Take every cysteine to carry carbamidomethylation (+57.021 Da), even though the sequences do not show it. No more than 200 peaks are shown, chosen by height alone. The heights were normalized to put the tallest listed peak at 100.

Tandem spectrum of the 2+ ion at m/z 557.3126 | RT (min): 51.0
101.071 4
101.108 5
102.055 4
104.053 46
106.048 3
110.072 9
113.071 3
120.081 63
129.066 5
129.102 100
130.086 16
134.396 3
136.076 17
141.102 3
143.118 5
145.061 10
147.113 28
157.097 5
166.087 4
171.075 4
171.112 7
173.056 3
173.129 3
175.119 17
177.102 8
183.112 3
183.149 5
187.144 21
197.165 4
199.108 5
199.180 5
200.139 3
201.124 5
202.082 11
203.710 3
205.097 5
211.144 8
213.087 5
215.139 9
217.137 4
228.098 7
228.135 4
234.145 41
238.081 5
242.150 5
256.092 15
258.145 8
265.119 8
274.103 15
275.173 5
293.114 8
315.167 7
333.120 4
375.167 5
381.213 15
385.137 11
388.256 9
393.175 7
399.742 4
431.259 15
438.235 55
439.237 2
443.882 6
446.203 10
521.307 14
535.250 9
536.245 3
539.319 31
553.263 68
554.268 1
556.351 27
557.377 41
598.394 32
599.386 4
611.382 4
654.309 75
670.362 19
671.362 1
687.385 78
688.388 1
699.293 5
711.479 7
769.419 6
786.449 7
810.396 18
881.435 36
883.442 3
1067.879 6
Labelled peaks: y1 = 147.11; y2 = 275.17; y3 = 388.26; y5 = 598.39; y6 = 711.48; b2 = 173.06; b3 = 274.10; y1-H2O = 129.10; y1-NH3 = 130.09; y2-NH3 = 258.15; b3-H2O = 256.09; b4-H2O = 385.14; a2 = 145.06; imm(Q) = 101.07; imm(K) = 101.11; imm(E) = 102.06
Sequence: DGTEIPILQK - 90%
PTMs: none | Molecular formula: C49H84N12O17 | Calculated mass: 1112.6077 Da | Precursor error: +2.6 ppm | Bond coverage: 7 of 9 | Observed mass: 1112.611 Da | Order taken from the database: D1-G2, P6-I7

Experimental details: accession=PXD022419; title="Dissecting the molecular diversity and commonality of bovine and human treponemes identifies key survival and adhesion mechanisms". Sample conditions: material: cell pellet. Proteins were subjected to digestion with trypsin. Mass spectrometer: Q Exactive.